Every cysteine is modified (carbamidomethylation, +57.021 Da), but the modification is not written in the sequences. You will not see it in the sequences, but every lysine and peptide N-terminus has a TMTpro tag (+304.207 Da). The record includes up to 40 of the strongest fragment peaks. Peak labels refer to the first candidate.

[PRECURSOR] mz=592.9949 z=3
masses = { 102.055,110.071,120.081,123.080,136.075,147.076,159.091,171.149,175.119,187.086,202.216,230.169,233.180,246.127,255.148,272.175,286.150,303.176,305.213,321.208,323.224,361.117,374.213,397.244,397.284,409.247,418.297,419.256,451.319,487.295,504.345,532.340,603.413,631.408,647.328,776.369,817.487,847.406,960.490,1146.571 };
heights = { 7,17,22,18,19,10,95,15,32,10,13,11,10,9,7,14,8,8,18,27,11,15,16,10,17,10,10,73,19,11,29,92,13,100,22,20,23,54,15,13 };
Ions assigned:
175.119 y1 +R
303.176 y2 +Q
374.213 y3 +A
487.295 y4 +I
647.328 y5 +C
776.369 y6 +E
847.406 y7 +A
960.490 y8 +I
1146.571 y9 +W
419.256 b1 +N
532.340 b2 +I
631.408 b3 +V
817.487 b4 +W
286.150 y2-17
504.345 a2
603.413 a3
361.117 AEC internal
102.055 imm(E)
159.091 imm(W)
305.213 tag ion
Likeliest peptide: NIVWIAECIAQR, almost certain, 99%
Modified residues: only the fixed ones
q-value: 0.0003
Organism: Homo sapiens
Precursor neutral mass: 1775.963 Da
Residues the ladder does not order: none

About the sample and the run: Taxon: Homo sapiens. Recorded for this sample: strain: PC3; fraction: 18. enzyme=trypsin. Mass spectrometer Q Exactive, fragmentation HCD.